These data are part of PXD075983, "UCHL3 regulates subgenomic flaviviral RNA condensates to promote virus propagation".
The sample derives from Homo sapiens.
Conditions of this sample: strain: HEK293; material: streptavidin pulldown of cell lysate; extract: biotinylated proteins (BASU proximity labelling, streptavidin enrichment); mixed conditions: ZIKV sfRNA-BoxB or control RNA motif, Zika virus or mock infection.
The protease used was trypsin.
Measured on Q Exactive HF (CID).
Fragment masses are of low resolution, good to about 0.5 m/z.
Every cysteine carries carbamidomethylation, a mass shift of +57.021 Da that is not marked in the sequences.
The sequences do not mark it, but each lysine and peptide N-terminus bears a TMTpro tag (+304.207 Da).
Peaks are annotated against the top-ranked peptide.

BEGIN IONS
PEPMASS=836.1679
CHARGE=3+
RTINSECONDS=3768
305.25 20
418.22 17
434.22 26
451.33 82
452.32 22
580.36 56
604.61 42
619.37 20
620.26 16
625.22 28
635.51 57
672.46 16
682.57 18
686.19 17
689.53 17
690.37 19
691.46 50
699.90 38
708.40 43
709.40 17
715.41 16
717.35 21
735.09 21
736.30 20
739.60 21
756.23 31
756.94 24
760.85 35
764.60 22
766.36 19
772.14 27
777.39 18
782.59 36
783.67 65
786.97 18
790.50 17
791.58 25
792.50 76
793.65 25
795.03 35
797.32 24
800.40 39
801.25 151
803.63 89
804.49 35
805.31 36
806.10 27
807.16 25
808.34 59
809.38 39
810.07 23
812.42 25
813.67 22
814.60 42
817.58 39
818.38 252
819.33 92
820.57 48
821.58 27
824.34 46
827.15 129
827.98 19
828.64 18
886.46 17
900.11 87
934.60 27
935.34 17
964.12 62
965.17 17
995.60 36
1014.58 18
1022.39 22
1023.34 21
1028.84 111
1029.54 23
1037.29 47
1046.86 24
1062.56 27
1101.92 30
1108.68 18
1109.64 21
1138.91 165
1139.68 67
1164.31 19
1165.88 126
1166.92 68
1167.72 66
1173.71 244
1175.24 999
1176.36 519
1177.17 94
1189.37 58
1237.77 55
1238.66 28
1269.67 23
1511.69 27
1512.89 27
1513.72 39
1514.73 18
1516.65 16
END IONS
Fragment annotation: 451.33 [y1 +K] | 580.36 [y2 +E] | 708.40 [y3 +Q] | 1269.67 [y5 +KE] | 635.51 [y5++] | 699.90 [y6++ +E] | 1037.29 [y9++ +KEL] | 995.60 [b3 +EKE] | 1237.77 [b5 +LE] | 619.37 [b5++] | 900.11 [b7++ +KE] | 964.12 [b8++ +Q] | 1028.84 [b9++ +E] | 452.32 [y1 isotope] | 709.40 [y3 isotope] | 1238.66 [b5 isotope]
Top candidate: EKELEKEQEK
Match confidence: high
Not ruled out: none
Elemental formula: C86[13C]28H192N18[15N]8O34 | Calculated mass: 2505.4796 Da | Bond coverage: 7 of 9 | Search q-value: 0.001 | Protein match: Protein PRRC2C (PRRC2C, Q9Y520) | Position in protein: 542-551